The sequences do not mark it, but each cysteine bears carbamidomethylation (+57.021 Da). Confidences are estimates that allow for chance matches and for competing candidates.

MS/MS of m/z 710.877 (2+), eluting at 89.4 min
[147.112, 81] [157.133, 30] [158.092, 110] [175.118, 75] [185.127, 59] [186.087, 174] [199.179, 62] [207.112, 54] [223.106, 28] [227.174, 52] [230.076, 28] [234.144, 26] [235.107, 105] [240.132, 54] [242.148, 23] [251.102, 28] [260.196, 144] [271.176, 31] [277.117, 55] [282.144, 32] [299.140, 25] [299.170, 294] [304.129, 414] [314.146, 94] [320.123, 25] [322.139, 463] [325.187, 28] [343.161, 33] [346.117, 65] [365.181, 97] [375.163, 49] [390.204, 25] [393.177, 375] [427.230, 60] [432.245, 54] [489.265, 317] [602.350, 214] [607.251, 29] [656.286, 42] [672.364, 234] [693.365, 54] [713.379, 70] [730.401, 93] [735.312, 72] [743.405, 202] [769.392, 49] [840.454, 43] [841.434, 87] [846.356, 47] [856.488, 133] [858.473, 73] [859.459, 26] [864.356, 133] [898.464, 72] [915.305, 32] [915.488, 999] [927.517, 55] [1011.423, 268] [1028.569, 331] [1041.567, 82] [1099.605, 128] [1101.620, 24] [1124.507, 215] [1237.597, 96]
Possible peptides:
  ASYAIGQQIGGN[+0.9840]LK [98%]
Modifications: deamidation on N12
Molecular formula: C62H101N17O21
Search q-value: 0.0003
Fragment matches: 915.488: y9, 322.139: b3, 304.129: b3-H2O, 393.177: b4, 1028.569: y10, 489.265: y5, 299.170: IGQ internal, 602.350: y6, 186.087: GQ internal, 260.196: y2, 1099.605: y11, 158.092: GQ-CO internal, 235.107: YA internal, 365.181: a4, 314.146: GQQ internal, 730.401: y7, 841.434: y8-NH3, 147.112: y1, 858.473: y8, 898.464: y9-NH3, 713.379: y7-NH3, 427.230: IGQQ internal, 185.127: AI internal, 207.112: YA-CO internal, 432.245: y4, 375.163: b4-H2O, 343.161: IGGN[+0.9840] internal, 157.133: AI-CO internal, 230.076: GGN[+0.9840] internal, 251.102: SY internal, 223.106: SY-CO internal, 242.148: QI internal

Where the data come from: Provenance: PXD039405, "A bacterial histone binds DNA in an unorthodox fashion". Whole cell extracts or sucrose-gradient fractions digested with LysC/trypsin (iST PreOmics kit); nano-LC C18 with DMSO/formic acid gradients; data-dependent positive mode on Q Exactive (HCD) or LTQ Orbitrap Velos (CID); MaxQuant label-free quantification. Enzyme used for proteolysis: trypsin. Note that fragmentation was by HCD.